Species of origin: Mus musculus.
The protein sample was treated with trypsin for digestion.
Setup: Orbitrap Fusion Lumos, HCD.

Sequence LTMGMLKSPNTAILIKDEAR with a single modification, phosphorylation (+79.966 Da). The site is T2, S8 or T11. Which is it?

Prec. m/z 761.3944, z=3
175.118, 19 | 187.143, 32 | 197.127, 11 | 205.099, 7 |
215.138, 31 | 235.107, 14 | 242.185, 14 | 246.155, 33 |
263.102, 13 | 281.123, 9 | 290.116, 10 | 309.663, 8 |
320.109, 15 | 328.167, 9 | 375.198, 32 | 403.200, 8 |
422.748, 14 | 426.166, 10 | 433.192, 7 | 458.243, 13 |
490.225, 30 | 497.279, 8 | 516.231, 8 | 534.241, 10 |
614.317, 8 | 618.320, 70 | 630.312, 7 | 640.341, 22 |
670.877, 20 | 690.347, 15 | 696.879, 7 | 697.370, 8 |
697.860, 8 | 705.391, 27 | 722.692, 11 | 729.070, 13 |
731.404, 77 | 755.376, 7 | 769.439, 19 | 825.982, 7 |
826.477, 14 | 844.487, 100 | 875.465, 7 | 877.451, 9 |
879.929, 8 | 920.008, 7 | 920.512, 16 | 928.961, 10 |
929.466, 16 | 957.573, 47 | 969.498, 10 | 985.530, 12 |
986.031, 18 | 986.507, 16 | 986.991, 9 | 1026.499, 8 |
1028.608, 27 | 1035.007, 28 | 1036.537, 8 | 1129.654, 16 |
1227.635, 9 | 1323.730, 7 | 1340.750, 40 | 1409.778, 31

The modification resides on S8; written in full, LTMGMLKS(+79.97)PNTAILIKDEAR. The evidence from y12^2+ at 670.877, y10 at 1129.654 and y12 at 1340.750 fits S8 and not T11. ion(s): b2 at 215.138, b4 at 403.200 and b5 at 534.241 | fits: S8 | does not fit: T2.

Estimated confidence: high
Assignments: {"844.487": "y7", "731.404": "y6", "618.320": "y5", "957.573": "y8", "1340.750": "y12", "246.155": "y2", "187.143": "a2", "375.198": "y3", "215.138": "b2", "1409.778": "y13-98", "490.225": "y4", "1028.608": "y9", "705.391": "y13-98^2+", "670.877": "y12^2+", "175.118": "y1", "769.439": "y14-98^2+", "986.031": "y18-98^2+ iso1", "920.512": "y17-98^2+ iso1", "1129.654": "y10", "320.109": "int MGM", "242.185": "int LK", "422.748": "y7^2+", "826.477": "y7-18", "985.530": "y18-98^2+", "197.127": "b2-18", "534.241": "b5", "290.116": "int TMG", "328.167": "b3-18", "403.200": "b4", "516.231": "b5-18", "309.663": "y5^2+", "614.317": "b12-98^2+", "433.192": "int MGML", "920.008": "y17-98^2+", "825.982": "y15-98^2+", "1323.730": "y12-17"}